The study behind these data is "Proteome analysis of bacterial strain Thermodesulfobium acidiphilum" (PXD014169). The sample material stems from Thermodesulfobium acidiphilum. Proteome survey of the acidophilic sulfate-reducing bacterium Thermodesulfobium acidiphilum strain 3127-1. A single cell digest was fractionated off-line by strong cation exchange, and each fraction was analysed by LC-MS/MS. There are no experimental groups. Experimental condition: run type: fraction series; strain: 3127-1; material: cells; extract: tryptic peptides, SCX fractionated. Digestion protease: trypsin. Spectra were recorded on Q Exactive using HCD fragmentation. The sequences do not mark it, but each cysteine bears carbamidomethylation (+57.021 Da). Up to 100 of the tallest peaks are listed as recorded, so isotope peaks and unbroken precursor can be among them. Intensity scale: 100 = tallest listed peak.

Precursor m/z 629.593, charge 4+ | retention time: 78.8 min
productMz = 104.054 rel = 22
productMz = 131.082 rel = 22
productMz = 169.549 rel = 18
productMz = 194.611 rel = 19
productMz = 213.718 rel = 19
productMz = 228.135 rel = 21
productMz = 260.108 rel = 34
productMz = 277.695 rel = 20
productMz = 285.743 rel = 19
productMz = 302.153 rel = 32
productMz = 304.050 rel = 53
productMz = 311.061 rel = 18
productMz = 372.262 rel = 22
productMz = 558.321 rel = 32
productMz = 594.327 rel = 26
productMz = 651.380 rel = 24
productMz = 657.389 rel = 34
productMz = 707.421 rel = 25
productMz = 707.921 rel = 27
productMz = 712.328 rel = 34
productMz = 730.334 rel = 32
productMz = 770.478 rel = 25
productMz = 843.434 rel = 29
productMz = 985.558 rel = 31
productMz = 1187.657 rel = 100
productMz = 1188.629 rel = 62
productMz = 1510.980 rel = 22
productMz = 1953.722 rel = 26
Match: SAVQN(deam)AASIAGMILTTNTLVADKPK
Posterior probability: 0.70
Other candidates: SAVQ(deam)NAASIAGMILTTNTLVADKPK (confidence 0.15)
From protein: Chaperonin GroEL (groEL, A0A2R4VY94)
Residues: 500-524
Taxon: Thermodesulfobium acidiphilum
Observed mass: 2514.343 Da
Assigned peaks (first sequence): [(104.054, "immonium M"), (131.082, "a_2"), (228.135, "internal VQ"), (260.108, "internal AGM"), (302.153, "internal GMI"), (372.262, "y_3"), (558.321, "y_5"), (594.327, "y_11^2"), (657.389, "y_6"), (707.421, "y_13^2"), (707.921, "y_13^2 13C"), (712.328, "b_8-18"), (730.334, "b_8"), (770.478, "y_7"), (843.434, "b_9"), (985.558, "y_9"), (1187.657, "y_11")]